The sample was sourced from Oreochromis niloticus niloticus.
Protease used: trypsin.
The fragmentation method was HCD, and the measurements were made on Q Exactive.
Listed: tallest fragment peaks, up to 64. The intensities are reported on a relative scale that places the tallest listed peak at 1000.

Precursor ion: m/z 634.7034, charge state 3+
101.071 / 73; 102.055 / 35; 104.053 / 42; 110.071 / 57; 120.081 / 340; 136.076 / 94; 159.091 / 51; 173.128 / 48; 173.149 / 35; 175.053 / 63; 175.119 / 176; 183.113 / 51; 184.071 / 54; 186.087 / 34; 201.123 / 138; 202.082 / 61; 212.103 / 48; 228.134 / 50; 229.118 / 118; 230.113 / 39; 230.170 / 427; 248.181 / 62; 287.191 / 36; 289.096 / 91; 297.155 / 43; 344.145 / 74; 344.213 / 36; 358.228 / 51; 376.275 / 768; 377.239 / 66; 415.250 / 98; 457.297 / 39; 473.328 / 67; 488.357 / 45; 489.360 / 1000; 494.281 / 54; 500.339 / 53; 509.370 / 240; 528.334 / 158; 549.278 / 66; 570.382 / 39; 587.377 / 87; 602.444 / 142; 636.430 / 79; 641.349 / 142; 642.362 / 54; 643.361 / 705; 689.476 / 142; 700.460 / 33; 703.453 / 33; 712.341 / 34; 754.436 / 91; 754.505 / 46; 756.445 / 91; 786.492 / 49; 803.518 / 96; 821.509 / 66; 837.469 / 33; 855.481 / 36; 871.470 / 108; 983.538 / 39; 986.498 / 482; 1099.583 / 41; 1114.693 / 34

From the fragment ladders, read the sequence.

The precursor at m/z 634.7034 with charge 3+ has a neutral mass of 1901.088 Da.

y ions read from the C-terminal end; the starting point is water plus a proton (19.018):
y1 376.275: +357.257 = K(+229.16)
y2 489.360: +113.085 = L/I
y3 602.444: +113.084 = L/I
y4 689.476: +87.032 = S
y5 803.518: +114.042 = N
Between the last y ion and the whole peptide (MH+): 1098.58 = a gap of unknown composition

b ladder, read from the N-terminal end, beginning with a proton (1.007):
b1 287.191: +286.184 = G with the terminal +229.16
b2 358.228: +71.037 = A
b3 415.250: +57.022 = G
b4 528.334: +113.084 = L/I
b5 643.361: +115.027 = D
b6 756.445: +113.084 = L/I
b7 871.470: +115.025 = D
b8 986.498: +115.028 = D
b9 1099.583: +113.085 = L/I

The matching peptide is [+229.1629]-GAGLDIDDLNSILK[+229.1629]; 1901.088 Da is its calculated mass. The steps do not tell L from I, so the letters chosen there are not shown by the ladders.

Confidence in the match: confident
Peak labels:
  173.13 internal SI-CO
  183.11 internal SI-H2O
  184.07 internal NS-H2O
  201.12 internal SI
  202.08 internal NS
  228.13 internal LN
  229.12 internal LD
  230.17 cleaved tag
  287.19 b1
  344.15 internal DID
  358.23 b2
  376.28 y1
  415.25 b3
  489.36 y2
  500.34 a4
  528.33 b4
  602.44 y3
  643.36 b5
  689.48 y4
  756.45 b6
  786.49 y5-NH3
  803.52 y5
  871.47 b7
  986.50 b8
  1099.58 b9